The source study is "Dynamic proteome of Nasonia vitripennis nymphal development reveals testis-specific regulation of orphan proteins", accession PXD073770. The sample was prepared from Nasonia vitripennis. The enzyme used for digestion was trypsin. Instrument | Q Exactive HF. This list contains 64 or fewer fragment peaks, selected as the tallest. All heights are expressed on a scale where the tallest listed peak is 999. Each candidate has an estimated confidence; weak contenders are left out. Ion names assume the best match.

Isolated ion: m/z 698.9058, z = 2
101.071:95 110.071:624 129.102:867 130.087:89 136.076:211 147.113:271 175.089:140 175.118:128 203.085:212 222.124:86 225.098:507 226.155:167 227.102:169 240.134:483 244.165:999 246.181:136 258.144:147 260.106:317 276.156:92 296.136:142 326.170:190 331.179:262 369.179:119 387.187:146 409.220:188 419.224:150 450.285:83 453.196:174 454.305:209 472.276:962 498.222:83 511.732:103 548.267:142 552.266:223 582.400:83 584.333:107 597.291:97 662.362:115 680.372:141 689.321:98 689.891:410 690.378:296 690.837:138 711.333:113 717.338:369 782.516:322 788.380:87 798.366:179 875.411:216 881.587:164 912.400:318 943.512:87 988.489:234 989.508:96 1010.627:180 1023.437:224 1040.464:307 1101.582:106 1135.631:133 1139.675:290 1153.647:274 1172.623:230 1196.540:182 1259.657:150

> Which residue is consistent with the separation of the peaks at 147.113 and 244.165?
Between the peaks lies a gap of 97.052, matching proline (P), for which the residue mass is 97.053.

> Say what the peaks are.
| m/z | ion |
|---|---|
| 244.165 | y2 |
| 129.102 | y1-H2O |
| 240.134 | b2-H2O |
| 689.891 | precursor-H2O++ |
| 782.516 | y7 |
| 1139.675 | y10 |
| 1153.647 | b10 |
| 147.113 | y1 |
| 454.305 | y4 |
| 1010.627 | y9 |
| 226.155 | y2-H2O |
| 881.587 | y8 |
| 258.144 | b2 |
| 387.187 | b3 |
| 1135.631 | b10-H2O |
| 369.179 | b3-H2O |
| 597.291 | b5-H2O |
| 130.087 | y1-NH3 |
| 943.512 | b8 |
| 582.400 | y5 |
| 498.222 | b4-H2O |

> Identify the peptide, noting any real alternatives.
EKEEVSLKPIPK
Confidence in the match: confident
Apparently also in the isolation window: HSAILSAPQTDEK [z=2] - b2 225.098, y2 276.156, b3 296.136, b4 409.220, b7 680.372, y6 717.338, y7 788.380, y8 875.411, y10 1101.582, y11 1172.623, y12 1259.657